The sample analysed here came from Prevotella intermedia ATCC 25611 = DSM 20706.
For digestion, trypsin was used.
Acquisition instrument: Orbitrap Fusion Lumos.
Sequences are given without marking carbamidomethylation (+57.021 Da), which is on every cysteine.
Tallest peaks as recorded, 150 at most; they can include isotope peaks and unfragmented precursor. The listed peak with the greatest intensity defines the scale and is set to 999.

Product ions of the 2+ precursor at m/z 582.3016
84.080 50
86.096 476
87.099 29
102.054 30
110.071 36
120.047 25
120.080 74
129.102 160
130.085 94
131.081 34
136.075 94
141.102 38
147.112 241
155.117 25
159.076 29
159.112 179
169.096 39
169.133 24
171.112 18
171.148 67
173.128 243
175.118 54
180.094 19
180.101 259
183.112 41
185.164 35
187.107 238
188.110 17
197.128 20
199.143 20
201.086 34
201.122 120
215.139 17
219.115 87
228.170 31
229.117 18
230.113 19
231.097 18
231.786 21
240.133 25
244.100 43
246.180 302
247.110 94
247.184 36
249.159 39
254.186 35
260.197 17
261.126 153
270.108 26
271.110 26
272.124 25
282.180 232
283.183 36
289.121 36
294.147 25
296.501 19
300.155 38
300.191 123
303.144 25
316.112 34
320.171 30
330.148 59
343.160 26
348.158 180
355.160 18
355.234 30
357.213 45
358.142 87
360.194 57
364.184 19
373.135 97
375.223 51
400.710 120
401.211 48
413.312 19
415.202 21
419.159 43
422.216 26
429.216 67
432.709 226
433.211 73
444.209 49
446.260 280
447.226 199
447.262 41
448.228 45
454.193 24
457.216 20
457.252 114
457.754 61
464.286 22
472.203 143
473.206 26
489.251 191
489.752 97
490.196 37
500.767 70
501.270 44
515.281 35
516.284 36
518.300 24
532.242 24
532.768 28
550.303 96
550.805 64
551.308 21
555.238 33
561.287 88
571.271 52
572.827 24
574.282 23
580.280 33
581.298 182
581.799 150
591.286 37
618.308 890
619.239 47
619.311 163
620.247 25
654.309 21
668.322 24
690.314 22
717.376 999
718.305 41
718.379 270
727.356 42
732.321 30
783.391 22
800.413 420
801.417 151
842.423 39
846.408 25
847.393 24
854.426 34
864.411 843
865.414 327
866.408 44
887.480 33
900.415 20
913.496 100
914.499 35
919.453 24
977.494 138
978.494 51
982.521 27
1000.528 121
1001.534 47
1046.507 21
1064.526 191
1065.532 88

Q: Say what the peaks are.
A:
y1 147.112
y2 246.180
y3 375.223
y4 446.260
y5 561.287
y6 618.308
y7 717.376
y8 864.411
y8^2+ 432.709
y9 977.494
y9^2+ 489.251
y10 1064.526
y10^2+ 532.768
b2 187.107
b3 300.191
b4 447.226
y1-H2O 129.102
y1-NH3 130.085
y2-H2O 228.170
y3-H2O 357.213
y8-CH4SO 800.413
y8-H2O 846.408
y8-CH4SO^2+ 400.710
y9-CH4SO 913.496
y9-CH4SO^2+ 457.252
y10-CH4SO 1000.528
y10-H2O 1046.507
y10-CH4SO^2+ 500.767
b2-H2O 169.096
b3-H2O 282.180
b4-H2O 429.216
b9-CH4SO 854.426
b9-H2O 900.415
a2 159.112
parent-CH4SO^2+ 550.303
int SI-CO 173.128
int SI-H2O 183.112
int AE 201.086
int SI 201.122
int M[+15.9949]V-CO 219.115
int EV 229.117
int M[+15.9949]V 247.110
int IM[+15.9949] 261.126
int VGD 272.124
int AEV 300.155
int DAE 316.112
int SIM[+15.9949]-H2O 330.148
int VGDA 343.160
int SIM[+15.9949] 348.158
int IM[+15.9949]V 360.194
int GDAE 373.135
int M[+15.9949]VGD 419.159
immonium K-NH3 84.080
immonium L/I 86.096
immonium E 102.054
immonium L/I isotope 87.099
b2 isotope 188.110
y2 isotope 247.184
b3-H2O isotope 283.183
y8-CH4SO^2+ isotope 401.211
y8^2+ isotope 433.211
y4 isotope 447.262
b4 isotope 448.228
y9-CH4SO^2+ isotope 457.754
y9^2+ isotope 489.752
y10-CH4SO^2+ isotope 501.270
parent-CH4SO^2+ isotope 550.805
parent-CH4SO^2+ 2nd isotope 551.308
y6 isotope 619.311
y7 isotope 718.379
y8-CH4SO isotope 801.417
y8 isotope 865.414
y9-CH4SO isotope 914.499
y9 isotope 978.494
y10-CH4SO isotope 1001.534
y10 isotope 1065.532

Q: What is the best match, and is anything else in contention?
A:
1) VSIM[+15.9949]VGDAEVK 99%

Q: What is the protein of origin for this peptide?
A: Large-conductance mechanosensitive channel (mscL, A0A2M8TTU9), residues 57 to 67.